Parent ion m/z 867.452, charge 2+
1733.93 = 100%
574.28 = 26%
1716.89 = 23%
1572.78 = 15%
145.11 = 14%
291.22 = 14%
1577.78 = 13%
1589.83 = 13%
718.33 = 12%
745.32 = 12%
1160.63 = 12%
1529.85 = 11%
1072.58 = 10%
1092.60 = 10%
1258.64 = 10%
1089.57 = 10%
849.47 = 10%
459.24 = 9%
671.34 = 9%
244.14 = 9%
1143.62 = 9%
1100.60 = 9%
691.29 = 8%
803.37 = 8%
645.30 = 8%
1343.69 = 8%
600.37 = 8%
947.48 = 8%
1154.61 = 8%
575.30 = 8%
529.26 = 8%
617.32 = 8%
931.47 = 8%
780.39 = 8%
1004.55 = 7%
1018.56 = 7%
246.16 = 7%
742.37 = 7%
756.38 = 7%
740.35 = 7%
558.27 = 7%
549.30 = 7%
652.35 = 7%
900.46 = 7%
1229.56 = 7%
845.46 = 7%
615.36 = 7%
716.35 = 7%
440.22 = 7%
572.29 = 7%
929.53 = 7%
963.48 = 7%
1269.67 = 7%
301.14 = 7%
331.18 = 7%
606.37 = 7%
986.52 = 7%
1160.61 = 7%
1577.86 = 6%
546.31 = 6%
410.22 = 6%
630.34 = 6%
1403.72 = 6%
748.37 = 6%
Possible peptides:
1. [+144.1021]-WQDAAGLLEQFRR (90%)
Mods: an iTRAQ 4-plex tag on the N-terminus
Molecular formula: C75[13C]3H120N23[15N]O21
Monoisotopic mass: 1732.9131 Da
Bonds covered: 4 of 12
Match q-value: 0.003
Organism: Acidithiobacillus ferrooxidans
Observed mass: 1732.889 Da
Residues whose order the peaks leave open: W1-D3, G6-F11
Fragment ions: 1018.56 y8; 574.28 b3; 645.30 b4; 716.35 b5; 1403.72 b11; 1072.58 y9-NH3; 1143.62 y10-NH3; 1258.64 y11-NH3; 617.32 a4; 1733.93 parent; 145.11 tag ion

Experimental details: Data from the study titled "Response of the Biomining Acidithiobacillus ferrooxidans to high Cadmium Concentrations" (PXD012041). Taxonomy: Acidithiobacillus ferrooxidans ATCC 53993. Sample details: strain: ATCC 53993; material: cells; itraq mix: control (114), adapted to 100 mM CdSO4 (115), 60 min shock in 75 mM CdSO4 (116). The peptides result from digestion with trypsin. The mass spectrometer was TripleTOF 5600.